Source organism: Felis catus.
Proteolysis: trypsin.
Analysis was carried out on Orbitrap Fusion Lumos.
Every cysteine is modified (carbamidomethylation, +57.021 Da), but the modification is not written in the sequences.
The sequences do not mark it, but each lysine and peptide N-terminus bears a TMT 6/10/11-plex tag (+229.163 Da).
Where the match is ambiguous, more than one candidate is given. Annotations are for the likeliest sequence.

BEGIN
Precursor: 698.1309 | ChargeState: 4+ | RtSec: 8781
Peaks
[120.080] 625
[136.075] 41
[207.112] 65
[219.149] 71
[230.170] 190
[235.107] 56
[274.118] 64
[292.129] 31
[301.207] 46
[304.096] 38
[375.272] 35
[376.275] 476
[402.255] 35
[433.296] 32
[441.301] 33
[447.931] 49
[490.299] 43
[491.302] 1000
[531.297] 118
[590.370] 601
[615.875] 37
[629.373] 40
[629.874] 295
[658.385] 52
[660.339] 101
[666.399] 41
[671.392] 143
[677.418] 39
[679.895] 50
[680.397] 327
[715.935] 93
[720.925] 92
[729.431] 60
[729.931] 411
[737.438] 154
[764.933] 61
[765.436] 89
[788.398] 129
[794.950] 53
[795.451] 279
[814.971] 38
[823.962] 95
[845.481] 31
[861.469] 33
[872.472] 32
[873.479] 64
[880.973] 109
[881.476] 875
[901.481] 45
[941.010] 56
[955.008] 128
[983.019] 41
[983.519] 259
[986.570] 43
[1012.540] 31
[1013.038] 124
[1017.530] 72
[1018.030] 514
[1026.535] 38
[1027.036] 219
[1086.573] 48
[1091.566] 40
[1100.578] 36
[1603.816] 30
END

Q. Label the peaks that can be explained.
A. 376.275 y1 +K, 491.302 y2 +D, 590.370 y3 +V, 737.438 y4 +F, 301.207 b1 +A, 402.255 b2 +T, 531.297 b3 +E, 660.339 b4 +E, 788.398 b5 +Q, 901.481 b6 +L, 629.874 b7++ +K, 680.397 b8++ +T, 729.931 b9++ +V, 795.451 b10++ +M, 823.962 b11++ +G, 955.008 b13++ +DF, 983.519 b14++ +G, 1027.036 b15++ +S, 1100.578 b16++ +F, 671.392 b8-H2O++, 720.925 b9-H2O++, 872.472 b12-H2O++, 1018.030 b15-H2O++, 1091.566 b16-H2O++, 207.112 internal SF-CO, 235.107 internal SF, 274.118 internal FGS-H2O, 292.129 internal FGS, 304.096 internal MGD, 120.080 imm F, 230.170 cleaved tag

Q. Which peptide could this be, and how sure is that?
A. ATEEQLKTVMGDFGSFVDK
Certainty: high, 99%

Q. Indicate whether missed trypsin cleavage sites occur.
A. The peptide has 1, after K7.

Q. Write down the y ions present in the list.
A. y1, y2, y3 and y4.

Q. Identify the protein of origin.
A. Albumin (ALB, P49064), residues 563 to 581.